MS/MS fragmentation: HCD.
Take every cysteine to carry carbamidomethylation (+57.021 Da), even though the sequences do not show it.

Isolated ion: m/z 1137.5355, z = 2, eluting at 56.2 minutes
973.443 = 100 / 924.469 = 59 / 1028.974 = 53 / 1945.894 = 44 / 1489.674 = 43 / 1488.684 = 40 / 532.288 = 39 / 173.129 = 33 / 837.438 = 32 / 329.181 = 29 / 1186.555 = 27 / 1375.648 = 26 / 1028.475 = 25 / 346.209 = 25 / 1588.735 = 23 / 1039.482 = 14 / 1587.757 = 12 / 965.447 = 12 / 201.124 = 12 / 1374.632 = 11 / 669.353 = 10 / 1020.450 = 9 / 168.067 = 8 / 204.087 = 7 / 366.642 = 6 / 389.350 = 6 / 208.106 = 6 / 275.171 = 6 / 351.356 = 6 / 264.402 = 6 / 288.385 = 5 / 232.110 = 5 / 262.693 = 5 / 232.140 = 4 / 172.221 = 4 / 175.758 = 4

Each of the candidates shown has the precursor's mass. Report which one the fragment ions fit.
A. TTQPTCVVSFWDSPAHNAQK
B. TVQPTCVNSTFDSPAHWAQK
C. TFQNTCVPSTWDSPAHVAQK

Option: B; peptide: TVQPTCVNSTFDSPAHWAQK.

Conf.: confident, 99%
Fragment assignments: {"973.443": "y17++", "924.469": "y8", "1028.974": "y18-NH3++", "1945.894": "y17", "1488.684": "y13", "532.288": "y4", "173.129": "a2", "837.438": "y7", "329.181": "b3", "1186.555": "y10", "1028.475": "y18-H2O++", "346.209": "y3", "1039.482": "y9", "1587.757": "y14", "201.124": "b2", "1374.632": "y12", "669.353": "y5", "275.171": "y2"}